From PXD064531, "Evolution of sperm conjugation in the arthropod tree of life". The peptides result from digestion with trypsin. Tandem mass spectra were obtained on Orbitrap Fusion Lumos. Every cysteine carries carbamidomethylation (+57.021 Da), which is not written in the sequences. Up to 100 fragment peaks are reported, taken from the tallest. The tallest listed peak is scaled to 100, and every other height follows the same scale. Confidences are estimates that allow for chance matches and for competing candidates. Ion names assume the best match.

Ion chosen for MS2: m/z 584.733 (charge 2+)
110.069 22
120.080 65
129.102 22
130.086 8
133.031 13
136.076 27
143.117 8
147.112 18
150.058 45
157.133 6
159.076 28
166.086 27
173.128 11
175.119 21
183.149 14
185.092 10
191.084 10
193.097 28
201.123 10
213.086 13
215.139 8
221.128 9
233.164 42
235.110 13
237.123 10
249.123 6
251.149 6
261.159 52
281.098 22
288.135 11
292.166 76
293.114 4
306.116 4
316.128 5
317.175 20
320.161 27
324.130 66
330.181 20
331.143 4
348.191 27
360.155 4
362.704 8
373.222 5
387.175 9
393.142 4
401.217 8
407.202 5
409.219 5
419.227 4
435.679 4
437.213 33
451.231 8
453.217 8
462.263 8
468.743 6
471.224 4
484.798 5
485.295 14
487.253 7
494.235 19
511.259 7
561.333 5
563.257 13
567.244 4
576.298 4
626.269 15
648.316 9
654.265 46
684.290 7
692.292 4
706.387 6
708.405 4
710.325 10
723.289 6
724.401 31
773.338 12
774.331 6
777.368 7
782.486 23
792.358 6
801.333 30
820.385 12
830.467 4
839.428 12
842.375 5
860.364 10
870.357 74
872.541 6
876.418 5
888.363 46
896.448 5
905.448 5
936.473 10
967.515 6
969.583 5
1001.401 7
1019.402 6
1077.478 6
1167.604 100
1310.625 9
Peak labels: 150.058: y1, 281.098: y2, 324.130: b3, 437.213: b4, 494.235: b5, 654.265: b6, 801.333: b7, 888.363: b8, 1019.402: b9, 306.116: b3-18, 870.357: b8-18, 435.679: b8-18^2+, 1001.401: b9-18, 159.076: a2, 409.219: a4, 626.269: a6, 773.338: a7, 331.143: internal-IGC, 120.080: imm(F)
Sequences that fit:
1) DAHIGCFSMM: 99%
Elemental formula: C48H73N13O15S3 | Calculated mass: 1167.4511 Da | Matched intensity: 33% | Bond coverage: 7 of 9 | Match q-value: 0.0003 | Source protein: Uncharacterized protein (g.13671, A0A1B6GAG9) | Precursor neutral mass: 1167.451 Da | Termini: one end was not made by the enzyme | Order taken from the database: D1-H3